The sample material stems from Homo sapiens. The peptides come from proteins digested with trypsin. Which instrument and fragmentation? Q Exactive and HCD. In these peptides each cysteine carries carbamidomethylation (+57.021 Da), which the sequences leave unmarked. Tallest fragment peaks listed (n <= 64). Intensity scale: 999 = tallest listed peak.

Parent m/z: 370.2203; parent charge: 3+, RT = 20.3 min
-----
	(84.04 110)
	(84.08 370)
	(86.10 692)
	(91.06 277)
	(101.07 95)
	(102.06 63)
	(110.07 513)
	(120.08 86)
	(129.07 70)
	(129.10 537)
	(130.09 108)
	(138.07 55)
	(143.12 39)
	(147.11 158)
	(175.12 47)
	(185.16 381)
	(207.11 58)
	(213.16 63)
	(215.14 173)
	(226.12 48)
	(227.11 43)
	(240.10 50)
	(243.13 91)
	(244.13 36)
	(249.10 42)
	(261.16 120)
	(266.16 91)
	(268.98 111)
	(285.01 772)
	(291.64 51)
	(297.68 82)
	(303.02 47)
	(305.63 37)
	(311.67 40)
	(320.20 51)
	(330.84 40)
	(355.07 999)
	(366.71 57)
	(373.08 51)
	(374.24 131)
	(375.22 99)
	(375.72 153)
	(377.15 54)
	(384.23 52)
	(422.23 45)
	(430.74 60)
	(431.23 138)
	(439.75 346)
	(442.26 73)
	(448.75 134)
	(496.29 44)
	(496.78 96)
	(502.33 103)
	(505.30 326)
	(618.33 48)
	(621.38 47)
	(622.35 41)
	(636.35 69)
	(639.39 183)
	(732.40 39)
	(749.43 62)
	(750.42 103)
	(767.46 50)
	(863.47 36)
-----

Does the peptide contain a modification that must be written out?
No, nothing to report.

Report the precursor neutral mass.
1107.639 Da. Working: subtract the proton mass 1.00728 from the m/z, then multiply by 3.

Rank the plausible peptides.
VLEQHKLNK (confidence 0.99)

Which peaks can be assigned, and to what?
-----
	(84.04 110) [immonium E-H2O]
	(84.08 370) [immonium K-NH3]
	(86.10 692) [immonium L/I]
	(91.06 277) [?]
	(101.07 95) [immonium Q]
	(102.06 63) [immonium E]
	(110.07 513) [immonium H]
	(120.08 86) [?]
	(129.07 70) [?]
	(129.10 537) [y1-H2O]
	(130.09 108) [y1-NH3]
	(138.07 55) [?]
	(143.12 39) [?]
	(147.11 158) [y1]
	(175.12 47) [?]
	(185.16 381) [a2]
	(207.11 58) [?]
	(213.16 63) [b2]
	(215.14 173) [int. LE-CO]
	(226.12 48) [?]
	(227.11 43) [?]
	(240.10 50) [?]
	(243.13 91) [int. LE]
	(244.13 36) [y2-NH3]
	(249.10 42) [?]
	(261.16 120) [y2]
	(266.16 91) [int. HK]
	(268.98 111) [?]
	(285.01 772) [?]
	(291.64 51) [?]
	(297.68 82) [?]
	(303.02 47) [?]
	(305.63 37) [?]
	(311.67 40) [?]
	(320.20 51) [y5++]
	(330.84 40) [?]
	(355.07 999) [?]
	(366.71 57) [?]
	(373.08 51) [?]
	(374.24 131) [y3]
	(375.22 99) [?]
	(375.72 153) [y6-NH3++]
	(377.15 54) [?]
	(384.23 52) [y6++]
	(422.23 45) [?]
	(430.74 60) [?]
	(431.23 138) [?]
	(439.75 346) [y7-H2O++]
	(442.26 73) [?]
	(448.75 134) [y7++]
	(496.29 44) [y8-H2O++]
	(496.78 96) [y8-NH3++]
	(502.33 103) [y4]
	(505.30 326) [y8++]
	(618.33 48) [?]
	(621.38 47) [?]
	(622.35 41) [?]
	(636.35 69) [?]
	(639.39 183) [y5]
	(732.40 39) [?]
	(749.43 62) [?]
	(750.42 103) [y6-NH3]
	(767.46 50) [y6]
	(863.47 36) [?]
-----

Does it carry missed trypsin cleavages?
1, located after K6.